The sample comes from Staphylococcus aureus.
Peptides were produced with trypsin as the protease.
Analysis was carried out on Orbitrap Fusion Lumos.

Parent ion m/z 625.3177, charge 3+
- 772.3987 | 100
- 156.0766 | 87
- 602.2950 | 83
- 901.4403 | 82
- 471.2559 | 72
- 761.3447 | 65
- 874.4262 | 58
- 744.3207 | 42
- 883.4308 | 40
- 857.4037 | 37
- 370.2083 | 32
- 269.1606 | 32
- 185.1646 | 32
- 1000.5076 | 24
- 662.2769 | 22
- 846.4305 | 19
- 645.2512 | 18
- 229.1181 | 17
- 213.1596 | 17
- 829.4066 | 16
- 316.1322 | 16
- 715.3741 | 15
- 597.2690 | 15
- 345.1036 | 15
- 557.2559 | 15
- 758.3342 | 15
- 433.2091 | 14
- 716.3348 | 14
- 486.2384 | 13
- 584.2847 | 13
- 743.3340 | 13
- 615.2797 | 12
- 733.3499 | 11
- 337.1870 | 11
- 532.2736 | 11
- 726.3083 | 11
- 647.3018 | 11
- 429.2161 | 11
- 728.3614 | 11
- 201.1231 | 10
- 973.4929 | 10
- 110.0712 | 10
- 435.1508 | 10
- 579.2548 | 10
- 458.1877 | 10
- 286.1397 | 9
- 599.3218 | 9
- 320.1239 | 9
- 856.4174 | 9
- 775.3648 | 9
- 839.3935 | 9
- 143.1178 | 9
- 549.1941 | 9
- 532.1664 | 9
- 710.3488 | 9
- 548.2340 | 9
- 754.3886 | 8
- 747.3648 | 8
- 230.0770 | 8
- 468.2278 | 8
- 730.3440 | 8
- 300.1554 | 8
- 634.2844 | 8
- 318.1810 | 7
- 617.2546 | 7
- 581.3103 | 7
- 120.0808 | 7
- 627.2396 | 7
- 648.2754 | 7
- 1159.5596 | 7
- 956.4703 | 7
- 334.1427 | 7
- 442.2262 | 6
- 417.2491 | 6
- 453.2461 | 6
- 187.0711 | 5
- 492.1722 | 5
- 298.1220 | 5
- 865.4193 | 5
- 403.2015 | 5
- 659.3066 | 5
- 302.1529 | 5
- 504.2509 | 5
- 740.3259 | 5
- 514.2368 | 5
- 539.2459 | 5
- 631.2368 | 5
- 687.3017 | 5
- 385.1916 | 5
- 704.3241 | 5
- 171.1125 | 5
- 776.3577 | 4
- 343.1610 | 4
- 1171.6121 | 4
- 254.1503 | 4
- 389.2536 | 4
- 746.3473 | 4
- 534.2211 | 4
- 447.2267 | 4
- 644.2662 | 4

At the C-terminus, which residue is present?
Histidine (H).

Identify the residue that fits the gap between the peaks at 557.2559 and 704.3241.
Taking the difference yields 147.0682, in agreement with phenylalanine (F), residue mass 147.0684.

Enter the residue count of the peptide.
17 residues in total.

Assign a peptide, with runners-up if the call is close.
VLNDDFGLVEGLMTTIH
Reliability: almost certain, 99%
Runners-up: n/a

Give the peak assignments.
[(110.0712, "immonium H"), (120.0808, "immonium F"), (143.1178, "int GL-CO"), (156.0766, "y1"), (171.1125, "int GL"), (185.1646, "a2"), (187.0711, "int EG"), (201.1231, "int VE-CO"), (213.1596, "b2"), (229.1181, "int VE"), (230.0770, "int ND"), (269.1606, "y2"), (286.1397, "int VEG"), (300.1554, "int EGL"), (302.1529, "int GLM"), (316.1322, "int MTT-H2O"), (318.1810, "int FGL"), (320.1239, "int DFG"), (334.1427, "int MTT"), (343.1610, "int LND"), (345.1036, "int NDD"), (370.2083, "y3"), (403.2015, "int GLMT"), (417.2491, "int FGLV"), (433.2091, "int DFGL"), (435.1508, "int DDFG"), (442.2262, "b4"), (447.2267, "int LMTT"), (453.2461, "y4-H2O"), (458.1877, "int LNDD"), (471.2559, "y4"), (492.1722, "int NDDF"), (539.2459, "b5-H2O"), (557.2559, "b5"), (584.2847, "y5-H2O"), (602.2950, "y5"), (687.3017, "b6-NH3"), (704.3241, "b6"), (715.3741, "y6"), (733.3499, "a7"), (743.3340, "b7-H2O"), (744.3207, "b7-NH3"), (754.3886, "y7-H2O"), (761.3447, "b7"), (772.3987, "y7"), (846.4305, "a8"), (856.4174, "b8-H2O"), (857.4037, "b8-NH3"), (874.4262, "b8"), (883.4308, "y8-H2O"), (901.4403, "y8"), (956.4703, "b9-NH3"), (973.4929, "b9"), (1000.5076, "y9"), (1159.5596, "b11")]

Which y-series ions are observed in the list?
y1, y2, y3, y4, y5, y6, y7, y8 and y9.

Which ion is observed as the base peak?
m/z: 772.3987 | Ion: y7 | Description: the last 7 residues (GLMTTIH), charge 1+

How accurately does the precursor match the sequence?
The m/z calculates to 625.3170, so the error is +1.1 ppm.

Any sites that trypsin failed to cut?
No.